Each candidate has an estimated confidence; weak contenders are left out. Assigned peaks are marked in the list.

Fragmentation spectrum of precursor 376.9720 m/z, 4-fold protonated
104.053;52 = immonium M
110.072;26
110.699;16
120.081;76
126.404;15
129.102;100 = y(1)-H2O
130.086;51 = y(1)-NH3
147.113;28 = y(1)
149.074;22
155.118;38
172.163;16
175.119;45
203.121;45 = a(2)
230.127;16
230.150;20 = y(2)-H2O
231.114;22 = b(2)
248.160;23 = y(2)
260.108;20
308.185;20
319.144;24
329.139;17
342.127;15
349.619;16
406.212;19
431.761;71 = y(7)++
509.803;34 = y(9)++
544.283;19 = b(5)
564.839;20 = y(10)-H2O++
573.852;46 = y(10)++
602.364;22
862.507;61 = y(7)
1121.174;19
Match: VMQKGVPVRYVTK [very high]
Elemental formula: C68H117N19O17S
Calculated mass: 1503.8596 Da
Cleavages seen: 7 of 12
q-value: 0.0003
Observed mass: 1503.859 Da
Residues whose order the peaks leave open: V1-M2, P7-V11

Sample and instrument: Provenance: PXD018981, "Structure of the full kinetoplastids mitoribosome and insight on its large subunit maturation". The study covers Leishmania tarentolae and Trypanosoma cruzi cruzi. Protease used: trypsin. MS instrument: Q Exactive.